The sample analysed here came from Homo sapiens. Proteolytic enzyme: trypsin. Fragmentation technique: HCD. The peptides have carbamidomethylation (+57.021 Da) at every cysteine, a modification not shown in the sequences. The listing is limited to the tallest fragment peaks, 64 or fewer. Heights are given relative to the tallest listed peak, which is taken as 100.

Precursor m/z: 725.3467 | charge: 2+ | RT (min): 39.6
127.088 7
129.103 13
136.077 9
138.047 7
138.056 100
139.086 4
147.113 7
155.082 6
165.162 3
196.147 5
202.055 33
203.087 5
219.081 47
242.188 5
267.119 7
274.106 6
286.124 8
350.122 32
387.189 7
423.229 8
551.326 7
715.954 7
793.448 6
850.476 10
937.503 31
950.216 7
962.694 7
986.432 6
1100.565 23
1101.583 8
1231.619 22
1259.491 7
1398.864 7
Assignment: AM[Oxidation]MYSGELKFEK - 80%; alternatively SMMYSGELKFEK - 20%
The evidence is split between these peptides.
Observed mass: 1448.679 Da
Peak labels for the first candidate:
| m/z | ion |
|---|---|
| 147.113 | y1+ |
| 423.229 | y3+ |
| 551.326 | y4+ |
| 793.448 | y6+ |
| 850.476 | y7+ |
| 937.503 | y8+ |
| 1100.565 | y9+ |
| 1231.619 | y10+ |
| 219.081 | b2+ |
| 350.122 | b3+ |
| 129.103 | y1-H2O+ |
| 155.082 | b2-CH4SO+ |
| 286.124 | b3-CH4SO+ |
| 242.188 | int(LK) |
| 274.106 | int(SGE) |
| 387.189 | int(SGEL) |
| 136.077 | immonium Y |